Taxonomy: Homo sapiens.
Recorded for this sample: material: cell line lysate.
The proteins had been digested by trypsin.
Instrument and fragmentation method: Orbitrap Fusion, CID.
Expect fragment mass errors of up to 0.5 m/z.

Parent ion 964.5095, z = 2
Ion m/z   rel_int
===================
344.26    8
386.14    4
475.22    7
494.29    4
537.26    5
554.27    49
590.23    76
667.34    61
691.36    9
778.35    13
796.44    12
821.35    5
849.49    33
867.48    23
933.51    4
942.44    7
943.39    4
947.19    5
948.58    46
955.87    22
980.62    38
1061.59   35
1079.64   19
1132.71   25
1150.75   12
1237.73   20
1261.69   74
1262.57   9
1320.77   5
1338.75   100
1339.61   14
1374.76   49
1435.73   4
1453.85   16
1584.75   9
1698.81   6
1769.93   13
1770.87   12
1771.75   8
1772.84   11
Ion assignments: y4 (386.14); y6 +PA (554.27); y7 +I (667.34); y8 +E (796.44); y9 +A (867.48); y10 +L (980.62); y11 +V (1079.64); y12 +A (1150.75); y13 +S (1237.73); y14 +T (1338.75); y15 +D (1453.85); y16 +M (1584.75); b1 +[TMT6plex]-N (344.26); b2 +M (475.22); b3 +D (590.23); b4 +T (691.36); b5 +S (778.35); b6 +A (849.49); b7 +V (948.58); b8 +L (1061.59); b10 +AE (1261.69); b11 +I (1374.76); y6-NH3 (537.26); y14-H2O (1320.77); y15-H2O (1435.73); a6 (821.35); b9 or y12-H2O (1132.71); prec-H2O 2+ (955.87); b10 M+1 (1262.57); y14 M+1 (1339.61)
Suggested sequence: [TMT6plex]-NMDTSAVLAEIPAGPGR
Confidence: 0.99
Mass error: +0.4 ppm | Matched intensity: 92% | Cleavages seen: 12 of 16 | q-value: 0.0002 | From protein: Nuclear receptor-binding protein (NRBP1, Q9UHY1) | Residues: 359-375 | Taxon: Homo sapiens | Observed mass: 1927.004 Da | Order taken from the database: P12-A13, G14-R17